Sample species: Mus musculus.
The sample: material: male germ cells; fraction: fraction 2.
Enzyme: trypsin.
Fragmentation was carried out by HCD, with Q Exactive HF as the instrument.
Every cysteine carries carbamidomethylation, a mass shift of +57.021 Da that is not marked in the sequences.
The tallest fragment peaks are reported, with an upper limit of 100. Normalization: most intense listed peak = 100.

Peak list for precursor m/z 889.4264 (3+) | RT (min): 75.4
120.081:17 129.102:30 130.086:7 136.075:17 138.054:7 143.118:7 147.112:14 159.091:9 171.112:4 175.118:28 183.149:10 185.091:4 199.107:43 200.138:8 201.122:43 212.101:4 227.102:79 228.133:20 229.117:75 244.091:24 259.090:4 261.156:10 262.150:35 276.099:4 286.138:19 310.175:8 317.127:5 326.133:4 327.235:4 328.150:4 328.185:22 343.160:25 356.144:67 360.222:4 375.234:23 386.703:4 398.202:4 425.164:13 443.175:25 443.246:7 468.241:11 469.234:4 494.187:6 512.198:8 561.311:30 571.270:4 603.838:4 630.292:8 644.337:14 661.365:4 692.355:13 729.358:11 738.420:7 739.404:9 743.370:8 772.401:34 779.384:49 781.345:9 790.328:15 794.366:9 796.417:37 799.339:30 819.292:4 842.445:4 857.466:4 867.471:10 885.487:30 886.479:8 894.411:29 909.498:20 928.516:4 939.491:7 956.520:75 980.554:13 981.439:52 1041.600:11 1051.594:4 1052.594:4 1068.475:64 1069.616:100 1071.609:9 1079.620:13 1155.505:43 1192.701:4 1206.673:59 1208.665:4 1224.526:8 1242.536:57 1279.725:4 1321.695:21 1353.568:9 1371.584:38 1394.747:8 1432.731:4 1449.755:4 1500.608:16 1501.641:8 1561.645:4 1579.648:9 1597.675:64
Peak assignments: 159.09 is imm(W) | 175.12 is y1 | 199.11 is internal-PE-CO | 201.12 is internal-LS | 227.10 is internal-PE | 229.12 is internal-VE | 259.09 is internal-EE | 262.15 is y2 | 286.14 is internal-VEG | 310.18 is internal-VVE-H2O | 317.13 is internal-GMQ | 327.24 is b3 | 328.19 is internal-VVE | 356.14 is internal-PEE | 375.23 is y3 | 386.70 is b7^2 | 443.18 is internal-PEES | 443.25 is b8^2 | 561.31 is y4 | 644.34 is b6 | 692.36 is y5 | 772.40 is b7 | 779.38 is y6 | 790.33 is y14-H2O^2 | 799.34 is y14^2 | 867.47 is b8-H2O | 885.49 is b8 | 894.41 is y7 | 939.49 is b9-NH3 | 956.52 is b9 | 981.44 is y8 | 1051.59 is b10-H2O | 1052.59 is b10-H2O 13C | 1068.48 is y9 | 1069.62 is b10 | 1155.51 is y10 | 1224.53 is y11-H2O | 1242.54 is y11 | 1353.57 is y12-H2O | 1371.58 is y12 | 1500.61 is y13 | 1579.65 is y14-H2O | 1597.68 is y14
Best match: KVVEGMQLALPEESSSSDSMWLSR
ID confidence: confident
Modifications: none
Monoisotopic mass: 2665.2728 Da
Share of listed intensity explained: 69%
Bonds covered: 19 of 23
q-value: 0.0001
From protein: Cohesin subunit SA-2 (Stag2, O35638)
Residues: 1083-1106
Species: Mus musculus
Measured neutral mass: 2665.257 Da
Order not shown by the fragments: K1-V3, E4-M6